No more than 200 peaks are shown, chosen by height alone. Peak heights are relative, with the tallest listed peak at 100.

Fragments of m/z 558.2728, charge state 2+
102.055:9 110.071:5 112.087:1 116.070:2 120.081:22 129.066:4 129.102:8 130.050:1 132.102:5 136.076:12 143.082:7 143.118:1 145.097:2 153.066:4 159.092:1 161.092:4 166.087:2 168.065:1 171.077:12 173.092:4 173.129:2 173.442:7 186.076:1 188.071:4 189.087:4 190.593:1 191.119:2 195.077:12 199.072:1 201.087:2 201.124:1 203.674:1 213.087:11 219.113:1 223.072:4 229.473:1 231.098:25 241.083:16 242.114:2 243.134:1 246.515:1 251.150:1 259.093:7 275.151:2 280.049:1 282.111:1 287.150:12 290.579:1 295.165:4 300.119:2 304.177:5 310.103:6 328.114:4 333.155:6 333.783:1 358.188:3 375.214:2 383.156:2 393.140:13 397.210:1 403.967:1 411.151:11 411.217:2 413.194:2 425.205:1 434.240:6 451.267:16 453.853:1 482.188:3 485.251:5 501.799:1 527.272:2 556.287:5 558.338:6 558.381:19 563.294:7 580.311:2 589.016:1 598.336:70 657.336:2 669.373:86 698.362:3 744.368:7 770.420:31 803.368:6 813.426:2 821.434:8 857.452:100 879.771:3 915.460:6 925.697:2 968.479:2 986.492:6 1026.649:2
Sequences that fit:
#1 EESTAFRYL, near certain, 99%
Elemental formula: C50H74N12O17 | Calculated monoisotopic mass: 1114.5295 Da | Precursor error: +1.4 ppm | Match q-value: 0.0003 | Source protein: Cell division cycle protein 23 homolog (CDC23, Q9UJX2) | Residues whose order the peaks leave open: none
Interpreted peaks:
102.055,a1
112.087,imm(R-NH3)
120.081,imm(F)
132.102,y1
136.076,imm(Y)
145.097,internal TA-CO
161.092,internal ST-CO
171.077,internal ST-H2O
173.092,internal TA
189.087,internal ST
191.119,internal AF-CO
219.113,internal AF
231.098,a2
241.083,b2-H2O
259.093,b2
295.165,y2
304.177,internal FR
328.114,b3-H2O
375.214,internal AFR
434.240,y3-NH3
451.267,y3
598.336,y4
669.373,y5
770.420,y6
803.368,b7-H2O
857.452,y7
968.479,y8-H2O
986.492,y8

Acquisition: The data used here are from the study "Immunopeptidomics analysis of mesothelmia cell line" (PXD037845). Sample species: Homo sapiens. The samples were not digested with a protease. Analysis was carried out on Orbitrap Fusion.